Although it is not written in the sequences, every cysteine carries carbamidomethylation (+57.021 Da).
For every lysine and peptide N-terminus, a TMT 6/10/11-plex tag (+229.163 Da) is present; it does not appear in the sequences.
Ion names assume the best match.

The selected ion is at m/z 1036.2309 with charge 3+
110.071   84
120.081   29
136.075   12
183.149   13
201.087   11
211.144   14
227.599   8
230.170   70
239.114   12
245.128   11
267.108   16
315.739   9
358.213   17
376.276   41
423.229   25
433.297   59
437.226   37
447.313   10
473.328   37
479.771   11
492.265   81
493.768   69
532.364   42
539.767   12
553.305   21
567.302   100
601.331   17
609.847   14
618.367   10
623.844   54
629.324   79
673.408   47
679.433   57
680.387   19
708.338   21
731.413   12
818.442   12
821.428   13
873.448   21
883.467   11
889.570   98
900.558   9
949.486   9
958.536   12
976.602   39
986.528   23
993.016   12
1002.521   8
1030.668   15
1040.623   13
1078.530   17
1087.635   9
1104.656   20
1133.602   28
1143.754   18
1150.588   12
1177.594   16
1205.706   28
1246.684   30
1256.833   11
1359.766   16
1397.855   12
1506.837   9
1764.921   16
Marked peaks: 110.071 (imm H) | 120.081 (imm F) | 183.149 (int(PI-CO)) | 211.144 (int(PI)) | 230.170 (cleaved tag) | 239.114 (int(HT)) | 245.128 (int(PF)) | 267.108 (int(EH)) | 358.213 (int(PFL)) | 376.276 (y(1)) | 433.297 (y(2)) | 437.226 (b(5)²⁺) | 492.265 (b(2)) | 493.768 (b(6)²⁺) | 532.364 (y(3)) | 567.302 (b(7)²⁺) | 601.331 (a(3)) | 618.367 (int(PFLFI)) | 623.844 (b(8)²⁺) | 629.324 (b(3)) | 679.433 (y(4)) | 680.387 (b(9)²⁺) | 818.442 (b(11)²⁺) | 873.448 (b(5)) | 889.570 (y(6)) | 958.536 (a(6)) | 976.602 (y(7)) | 986.528 (b(6)) | 993.016 (b(14)-H2O²⁺) | 1087.635 (y(8)-NH3) | 1104.656 (y(8)) | 1133.602 (b(7)) | 1205.706 (y(9)) | 1246.684 (b(8)) | 1359.766 (b(9)) | 1506.837 (b(10)) | 1764.921 (b(12))
Top candidate: FDHPFLFIIFEEHTQSPIFVGK (possible); FDHPFLFIIFEEHTQSPLFVGK (possible)
Measured neutral mass: 3105.671 Da

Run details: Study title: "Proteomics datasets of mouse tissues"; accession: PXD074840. Sample species: Mus musculus. The sample: strain: C57BL/6N; sex: male and female mixed in TMT set. Proteins were digested with trypsin. The instrument was Orbitrap Exploris 240, and the fragmentation method was HCD.